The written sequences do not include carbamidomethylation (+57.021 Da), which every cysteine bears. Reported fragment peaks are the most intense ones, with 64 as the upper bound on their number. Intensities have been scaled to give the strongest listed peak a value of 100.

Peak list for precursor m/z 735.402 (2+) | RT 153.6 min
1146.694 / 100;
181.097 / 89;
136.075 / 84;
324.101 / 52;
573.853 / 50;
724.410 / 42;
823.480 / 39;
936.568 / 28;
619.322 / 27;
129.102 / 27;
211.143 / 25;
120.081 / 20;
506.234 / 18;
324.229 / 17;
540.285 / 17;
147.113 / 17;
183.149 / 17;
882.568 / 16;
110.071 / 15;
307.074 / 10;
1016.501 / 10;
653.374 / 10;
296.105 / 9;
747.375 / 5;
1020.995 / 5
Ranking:
* YCPLLVAIGAHQK, 99%
Modifications: only the fixed ones; Calculated mass: 1468.7861 Da; Intensity explained: 73%; Bonds covered: 7 of 12; From protein: Imelysin-like domain-containing protein (PP_0909, Q88PE1); Residues: 161-173; Taxon: Pseudomonas putida; Observed mass: 1468.789 Da; Order not shown by the fragments: Y1-C2, P3-L4, G9-Q12
Fragment annotation: imm H (110.071); y1-H2O (129.102); imm Y (136.075); y1 (147.113); internal PL-CO (183.149); internal PL (211.143); a2 (296.105); b2 (324.101); internal PLL (324.229); y5 (540.285); y11^2 (573.853); y6 (653.374); y7 (724.410); y8 (823.480); y9 (936.568); y11 (1146.694)

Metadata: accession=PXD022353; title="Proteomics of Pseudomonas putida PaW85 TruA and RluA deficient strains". The sample under study is from Pseudomonas putida KT2440. The sample: strain: PaW85 (KT2440 isogenic); material: whole cells; genotype: wild type; medium: M9 glucose + casamino acids; time: mid-log phase. The protease here was trypsin. Tandem mass spectra were obtained on LTQ Orbitrap XL.